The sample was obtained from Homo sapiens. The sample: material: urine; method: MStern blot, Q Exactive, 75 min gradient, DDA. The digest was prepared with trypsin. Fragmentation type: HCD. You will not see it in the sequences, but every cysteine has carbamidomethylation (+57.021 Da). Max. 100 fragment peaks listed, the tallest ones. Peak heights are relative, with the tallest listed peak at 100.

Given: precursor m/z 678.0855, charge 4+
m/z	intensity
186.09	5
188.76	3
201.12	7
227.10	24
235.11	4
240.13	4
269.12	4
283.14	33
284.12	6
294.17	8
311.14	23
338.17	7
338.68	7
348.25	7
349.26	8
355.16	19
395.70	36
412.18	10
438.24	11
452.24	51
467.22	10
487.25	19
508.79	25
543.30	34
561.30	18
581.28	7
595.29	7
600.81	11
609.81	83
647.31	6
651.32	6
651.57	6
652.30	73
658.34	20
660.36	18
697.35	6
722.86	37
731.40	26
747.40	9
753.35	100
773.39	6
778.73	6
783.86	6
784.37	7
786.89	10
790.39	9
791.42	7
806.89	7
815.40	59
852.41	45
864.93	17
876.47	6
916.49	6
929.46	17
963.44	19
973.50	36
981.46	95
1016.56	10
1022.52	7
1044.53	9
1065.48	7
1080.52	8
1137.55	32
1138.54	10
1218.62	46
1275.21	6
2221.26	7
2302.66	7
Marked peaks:
* 186.09 = QG internal
* 201.12 = LS internal
* 227.10 = PE internal
* 284.12 = Q(deam)GP internal
* 294.17 = b2
* 338.68 = b6^2+
* 355.16 = PEQ internal
* 395.70 = b7^2+
* 412.18 = PEQG internal
* 452.24 = b8^2+
* 467.22 = y3
* 508.79 = b9^2+
* 543.30 = b10-H2O^2+
* 595.29 = y4
* 600.81 = b11-H2O^2+
* 609.81 = b11^2+
* 652.30 = y5
* 658.34 = b12^2+
* 722.86 = b13^2+
* 753.35 = y6
* 786.89 = b14^2+
* 790.39 = b7
* 806.89 = b15-NH3^2+
* 815.40 = b15^2+
* 852.41 = y7
* 864.93 = b16^2+
* 929.46 = b17^2+
* 963.44 = y8-H2O
* 981.46 = y8
* 1016.56 = b9
* 1080.52 = y9
* 1137.55 = y10
* 1218.62 = b11
Putative peptide: HRQ(deam)GPVNLLSDPEQGVEVTGQYER
Conf.: 80%
Also possible: HRQGPVN(deam)LLSDPEQGVEVTGQYER [15%]
Species: Homo sapiens